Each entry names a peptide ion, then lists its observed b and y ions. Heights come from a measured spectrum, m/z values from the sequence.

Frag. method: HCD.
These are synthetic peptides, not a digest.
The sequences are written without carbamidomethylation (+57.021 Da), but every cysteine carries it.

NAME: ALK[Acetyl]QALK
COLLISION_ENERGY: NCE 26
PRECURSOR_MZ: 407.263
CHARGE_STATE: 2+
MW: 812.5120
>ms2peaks
147.113 15 y(1);
185.128 16 b(2);
260.197 6 y(2);
315.203 8 y(5)^2;
331.234 9 y(3);
355.234 8 b(3);
371.745 28 y(6)^2;
459.293 16 y(4);
483.293 9 b(4);
554.330 6 b(5);
629.398 100 y(5);
667.414 1 b(6);
742.482 12 y(6)
END

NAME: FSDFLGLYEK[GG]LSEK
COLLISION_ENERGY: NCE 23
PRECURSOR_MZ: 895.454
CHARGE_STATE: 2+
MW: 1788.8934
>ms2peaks
147.113 5 y(1);
235.108 2 b(2);
276.155 6 y(2);
350.135 12 b(3);
363.187 19 y(3);
476.271 10 y(4);
497.203 16 b(4);
590.814 1 y(9)^2;
610.287 34 b(5);
647.356 2 y(10)^2;
667.309 11 b(6);
718.409 11 y(5);
720.890 13 y(11)^2;
778.404 19 y(12)^2;
780.393 18 b(7);
821.920 7 y(13)^2;
822.401 8 b(13)^2;
847.452 21 y(6);
943.456 10 b(8);
1010.515 54 y(7);
1072.499 5 b(9);
1123.599 15 y(8);
1180.621 100 y(9);
1293.705 22 y(10);
1314.636 4 b(10);
1427.721 11 b(11);
1440.773 4 y(11);
1514.753 3 b(12);
1555.800 2 y(12);
1643.795 3 b(13)
END

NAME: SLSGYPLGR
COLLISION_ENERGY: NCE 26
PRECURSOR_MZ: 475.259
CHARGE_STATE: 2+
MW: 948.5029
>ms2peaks
201.123 27 b(2);
221.642 2 y(4)^2;
288.155 4 b(3);
303.174 2 y(5)^2;
345.177 2 b(4);
375.201 3 y(7)^2;
431.743 1 y(8)^2;
442.277 41 y(4);
508.240 2 b(5);
605.341 6 y(5);
662.362 18 y(6);
749.394 100 y(7)
END

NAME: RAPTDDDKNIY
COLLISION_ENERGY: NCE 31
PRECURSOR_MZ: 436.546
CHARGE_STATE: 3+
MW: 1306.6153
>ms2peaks
182.081 100 y(1);
228.146 45 b(2);
295.165 3 y(2);
325.198 1 b(3);
426.246 15 b(4);
450.215 5 b(8)^2;
507.236 36 b(9)^2;
541.273 34 b(5);
563.778 10 b(10)^2;
652.330 4 y(5);
656.300 14 b(6);
767.357 2 y(6);
771.327 21 b(7);
899.422 16 b(8);
1013.465 2 b(9)
END

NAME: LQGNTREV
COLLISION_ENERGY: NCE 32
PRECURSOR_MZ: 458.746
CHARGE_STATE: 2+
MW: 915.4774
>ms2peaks
118.086 3 y(1);
242.150 11 b(2);
403.230 5 y(3);
504.278 6 y(4);
618.321 7 y(5);
675.342 100 y(6);
803.401 19 y(7)
END

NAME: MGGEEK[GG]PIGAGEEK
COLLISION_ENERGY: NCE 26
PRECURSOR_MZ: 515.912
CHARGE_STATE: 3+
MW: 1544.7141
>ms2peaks
147.113 2 y(1);
189.069 9 b(2);
246.091 3 b(3);
267.132 1 y(5)^2;
276.155 8 y(2);
295.643 2 y(6)^2;
373.661 13 b(6)^2;
375.133 6 b(4);
400.711 46 y(8)^2;
422.187 8 b(7)^2;
462.219 13 y(4);
478.729 9 b(8)^2;
504.176 9 b(5);
507.240 2 b(9)^2;
521.780 9 y(9)^2;
533.257 11 y(5);
586.301 5 y(10)^2;
590.278 100 y(6);
650.823 10 y(11)^2;
679.333 17 y(12)^2;
703.362 19 y(7);
707.844 67 y(13)^2;
746.314 29 b(6);
800.415 70 y(8);
843.367 3 b(7);
956.451 1 b(8);
1042.553 2 y(9)
END

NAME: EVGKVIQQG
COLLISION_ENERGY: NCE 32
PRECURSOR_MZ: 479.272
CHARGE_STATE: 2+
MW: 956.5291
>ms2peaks
204.098 87 y(2);
229.118 26 b(2);
332.156 21 y(3);
414.235 13 b(4);
445.241 9 y(4);
513.303 26 b(5);
626.387 26 b(6);
672.404 4 y(6);
729.425 100 y(7);
754.446 21 b(7);
828.494 4 y(8)
END

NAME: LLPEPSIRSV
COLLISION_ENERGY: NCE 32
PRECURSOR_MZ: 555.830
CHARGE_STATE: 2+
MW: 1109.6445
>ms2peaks
227.175 6 b(2);
329.698 22 y(6)^2;
361.219 1 y(3);
442.745 23 y(8)^2;
474.303 1 y(4);
499.287 1 y(9)^2;
561.336 4 y(5);
658.388 100 y(6);
787.431 7 y(7);
884.484 45 y(8)
END

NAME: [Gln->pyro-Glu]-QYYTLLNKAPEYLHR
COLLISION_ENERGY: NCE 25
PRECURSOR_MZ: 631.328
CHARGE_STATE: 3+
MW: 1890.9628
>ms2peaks
156.593 2 y(2)^2;
175.119 6 y(1);
213.135 1 y(3)^2;
275.103 4 b(2);
294.666 5 y(4)^2;
312.178 9 y(2);
407.714 81 y(6)^2;
425.262 11 y(3);
438.166 18 b(3);
443.233 6 y(7)^2;
504.263 21 b(8)^2;
507.280 10 y(8)^2;
539.214 41 b(4);
539.782 4 b(9)^2;
564.301 49 y(9)^2;
588.325 20 y(4);
620.844 100 y(10)^2;
652.298 19 b(5);
677.385 64 y(11)^2;
717.368 12 y(5);
727.909 52 y(12)^2;
765.382 11 b(6);
809.441 9 y(13)^2;
814.421 75 y(6);
859.433 2 b(14)^2;
879.425 2 b(7);
885.458 11 y(7);
1007.520 4 b(8);
1013.553 2 y(8);
1078.557 26 b(9);
1304.652 3 b(11)
END

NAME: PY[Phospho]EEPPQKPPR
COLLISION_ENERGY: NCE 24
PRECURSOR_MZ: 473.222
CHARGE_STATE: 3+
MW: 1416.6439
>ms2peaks
175.119 5 y(1);
185.116 1 y(3)^2;
249.163 3 y(4)^2;
272.172 3 y(2);
341.090 6 b(2);
361.719 7 y(6)^2;
369.224 51 y(3);
410.245 100 y(7)^2;
470.132 8 b(3);
474.767 1 y(8)^2;
497.319 22 y(4);
539.288 4 y(9)^2;
599.175 67 b(4);
625.378 10 y(5);
660.803 9 y(10)^2;
696.228 22 b(5);
722.431 7 y(6);
793.280 1 b(6);
921.339 16 b(7)
END

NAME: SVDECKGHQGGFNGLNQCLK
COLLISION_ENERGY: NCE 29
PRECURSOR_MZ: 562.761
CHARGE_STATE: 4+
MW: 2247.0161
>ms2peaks
147.113 12 y(1);
187.108 18 b(2);
260.197 3 y(2);
302.135 8 b(3);
331.668 5 y(5)^2;
388.210 1 y(6)^2;
420.228 14 y(3);
431.177 3 b(4);
472.870 3 b(13)^3;
491.877 4 b(14)^3;
521.225 2 b(9)^2;
547.277 2 y(9)^2;
548.286 14 y(4);
549.735 2 b(10)^2;
578.246 5 b(11)^2;
591.208 2 b(5);
610.273 1 b(17)^3;
649.637 1 y(17)^3;
651.780 17 b(12)^2;
662.329 100 y(5);
687.979 2 y(18)^3;
708.802 9 b(13)^2;
719.303 2 b(6);
737.312 69 b(14)^2;
765.368 2 y(14)^2;
775.413 6 y(6);
793.854 4 b(15)^2;
832.435 4 y(7);
850.876 1 b(16)^2;
913.383 4 b(8);
1041.442 2 b(9);
1098.463 1 b(10);
1155.485 1 b(11)
END

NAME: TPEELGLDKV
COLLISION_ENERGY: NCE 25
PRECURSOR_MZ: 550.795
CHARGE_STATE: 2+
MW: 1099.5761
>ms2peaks
118.086 5 y(1);
199.108 16 b(2);
246.181 12 y(2);
322.703 1 y(6)^2;
328.150 7 b(3);
361.208 8 y(3);
451.745 4 y(8)^2;
457.193 12 b(4);
474.292 2 y(4);
492.256 9 b(9)^2;
500.271 100 y(9)^2;
531.314 21 y(5);
570.277 12 b(5);
627.298 4 b(6);
644.398 10 y(6);
740.383 5 b(7);
773.440 7 y(7);
855.409 14 b(8);
902.483 13 y(8);
983.504 3 b(9);
999.536 4 y(9)
END

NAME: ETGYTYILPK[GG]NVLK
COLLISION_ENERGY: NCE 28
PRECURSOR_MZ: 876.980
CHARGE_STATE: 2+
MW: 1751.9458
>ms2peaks
147.113 2 y(1);
231.098 3 b(2);
260.197 3 y(2);
288.119 7 b(3);
359.265 1 y(3);
451.182 4 b(4);
463.295 1 y(7)^2;
473.308 5 y(4);
552.230 5 b(5);
601.369 1 y(9)^2;
651.893 2 y(10)^2;
715.293 8 b(6);
715.446 3 y(5);
733.424 1 y(11)^2;
761.935 2 y(12)^2;
812.499 100 y(6);
828.377 8 b(7);
925.583 58 y(7);
941.461 4 b(8);
1038.667 31 y(8);
1201.730 24 y(9);
1302.778 22 y(10);
1465.841 1 y(11);
1522.863 2 y(12)
END